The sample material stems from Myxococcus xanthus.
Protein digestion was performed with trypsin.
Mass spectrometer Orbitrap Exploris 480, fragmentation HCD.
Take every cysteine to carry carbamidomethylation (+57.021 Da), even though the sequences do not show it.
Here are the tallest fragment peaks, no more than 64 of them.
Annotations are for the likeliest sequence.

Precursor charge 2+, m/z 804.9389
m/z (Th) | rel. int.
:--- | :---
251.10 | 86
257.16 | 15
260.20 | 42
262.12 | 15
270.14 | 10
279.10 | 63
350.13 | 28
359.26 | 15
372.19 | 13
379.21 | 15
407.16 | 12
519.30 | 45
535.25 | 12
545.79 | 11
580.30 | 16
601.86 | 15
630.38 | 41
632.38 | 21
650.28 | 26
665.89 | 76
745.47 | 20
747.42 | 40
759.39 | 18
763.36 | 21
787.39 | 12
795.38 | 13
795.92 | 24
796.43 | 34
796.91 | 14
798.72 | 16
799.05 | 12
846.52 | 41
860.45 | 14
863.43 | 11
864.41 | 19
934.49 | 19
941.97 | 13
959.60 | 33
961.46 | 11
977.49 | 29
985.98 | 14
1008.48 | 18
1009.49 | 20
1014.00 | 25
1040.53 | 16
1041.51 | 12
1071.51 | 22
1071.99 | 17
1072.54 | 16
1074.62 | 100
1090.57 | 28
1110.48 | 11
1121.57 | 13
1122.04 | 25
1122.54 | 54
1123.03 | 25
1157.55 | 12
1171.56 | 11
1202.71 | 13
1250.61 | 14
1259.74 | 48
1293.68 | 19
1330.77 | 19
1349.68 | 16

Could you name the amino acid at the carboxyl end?
K (lysine).

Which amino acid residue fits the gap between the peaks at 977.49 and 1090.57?
Gap of 113.08 observed, consistent with residue mass 113.08 for leucine or isoleucine (L/I).

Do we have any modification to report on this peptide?
The answer is no.

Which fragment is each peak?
{"1074.62": "y9", "251.10": "a2", "665.89": "y12++", "279.10": "b2", "1259.74": "y11", "519.30": "y4", "260.20": "y2", "846.52": "y7", "630.38": "y11++", "747.42": "y13++", "796.43": "parent-NH3++", "959.60": "y8", "977.49": "b9", "1090.57": "b10", "350.13": "b3", "650.28": "b6", "795.92": "parent-H2O++", "632.38": "y5", "763.36": "b7", "745.47": "y6", "1330.77": "y12", "864.41": "b8", "1349.68": "b12", "257.16": "int. AGK", "601.86": "y10++", "359.26": "y3", "1250.61": "b11", "1202.71": "y10", "372.19": "int. AGKD", "535.25": "b5", "407.16": "b4", "545.79": "b10++"}

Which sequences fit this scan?
DYAGKDLTLICVLK (99%)